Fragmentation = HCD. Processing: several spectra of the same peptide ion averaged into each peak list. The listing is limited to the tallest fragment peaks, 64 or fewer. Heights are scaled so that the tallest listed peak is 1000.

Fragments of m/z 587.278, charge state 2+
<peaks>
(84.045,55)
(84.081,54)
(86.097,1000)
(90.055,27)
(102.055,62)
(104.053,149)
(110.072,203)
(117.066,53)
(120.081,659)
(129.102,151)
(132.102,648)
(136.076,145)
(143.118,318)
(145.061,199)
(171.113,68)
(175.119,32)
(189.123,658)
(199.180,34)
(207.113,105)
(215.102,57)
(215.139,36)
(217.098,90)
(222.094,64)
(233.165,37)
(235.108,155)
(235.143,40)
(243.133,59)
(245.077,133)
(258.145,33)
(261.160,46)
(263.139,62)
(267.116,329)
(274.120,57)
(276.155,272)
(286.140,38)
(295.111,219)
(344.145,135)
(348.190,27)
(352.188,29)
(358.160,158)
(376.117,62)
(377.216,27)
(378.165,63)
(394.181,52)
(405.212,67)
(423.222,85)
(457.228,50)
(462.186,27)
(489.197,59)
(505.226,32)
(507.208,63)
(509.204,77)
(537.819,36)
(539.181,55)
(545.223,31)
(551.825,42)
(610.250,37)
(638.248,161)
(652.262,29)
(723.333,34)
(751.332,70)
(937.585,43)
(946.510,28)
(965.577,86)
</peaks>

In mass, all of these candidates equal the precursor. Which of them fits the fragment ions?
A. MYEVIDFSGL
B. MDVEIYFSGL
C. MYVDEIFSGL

The answer is MYVDEIFSGL, option C.

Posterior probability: 99%
Identified fragments: 132.102 [y1], 189.123 [y2], 276.155 [y3], 423.222 [y4], 295.111 [b2], 394.181 [b3], 509.204 [b4], 638.248 [b5], 751.332 [b6], 171.113 [y2-18], 258.145 [y3-18], 405.212 [y4-18], 267.116 [a2], 610.250 [a5], 723.333 [a6], 117.066 [internal SG-28], 145.061 [internal SG], 207.113 [internal FS-28], 215.102 [internal VD], 215.139 [internal EI-28], 217.098 [internal FS-18], 233.165 [internal IF-28], 235.108 [internal FS], 235.143 [internal YV-28], 243.133 [internal EI], 245.077 [internal DE], 261.160 [internal IF], 263.139 [internal YV], 344.145 [internal VDE], 348.190 [internal IFS], 358.160 [internal DEI], 378.165 [internal YVD], 457.228 [internal VDEI], 505.226 [internal DEIF], 507.208 [internal YVDE], 84.045 [imm E-18], 86.097 [imm L/I], 102.055 [imm E], 104.053 [imm M], 120.081 [imm F], 136.076 [imm Y]